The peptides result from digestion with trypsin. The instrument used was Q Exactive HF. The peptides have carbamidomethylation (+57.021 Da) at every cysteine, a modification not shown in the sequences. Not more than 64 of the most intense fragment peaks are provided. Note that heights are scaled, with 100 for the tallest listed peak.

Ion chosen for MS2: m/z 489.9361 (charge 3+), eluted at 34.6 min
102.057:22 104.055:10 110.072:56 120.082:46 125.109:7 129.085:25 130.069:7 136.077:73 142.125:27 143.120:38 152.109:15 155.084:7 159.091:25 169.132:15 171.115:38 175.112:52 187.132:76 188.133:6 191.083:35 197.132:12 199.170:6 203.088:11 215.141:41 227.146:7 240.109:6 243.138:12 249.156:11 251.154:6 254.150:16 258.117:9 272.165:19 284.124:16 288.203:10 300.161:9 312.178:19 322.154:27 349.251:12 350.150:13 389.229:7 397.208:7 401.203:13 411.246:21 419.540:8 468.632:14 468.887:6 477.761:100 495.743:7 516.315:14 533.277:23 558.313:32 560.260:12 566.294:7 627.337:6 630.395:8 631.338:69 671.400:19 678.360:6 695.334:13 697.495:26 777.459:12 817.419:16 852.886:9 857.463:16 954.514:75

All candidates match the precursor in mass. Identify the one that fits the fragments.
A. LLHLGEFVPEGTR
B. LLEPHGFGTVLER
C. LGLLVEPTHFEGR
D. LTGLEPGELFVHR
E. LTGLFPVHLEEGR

Option D.

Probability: 99%
Explained peaks: 110.072 immonium H; 120.082 immonium F; 197.132 b2-H2O; 215.141 b2; 254.150 b3-H2O; 284.124 int(EPG); 312.178 y2; 397.208 int(GLEP); 401.203 int(TGLE); 411.246 y3; 477.761 y8^2; 533.277 y9-H2O^2; 558.313 y4; 627.337 y11^2; 671.400 y5; 857.463 y7; 954.514 y8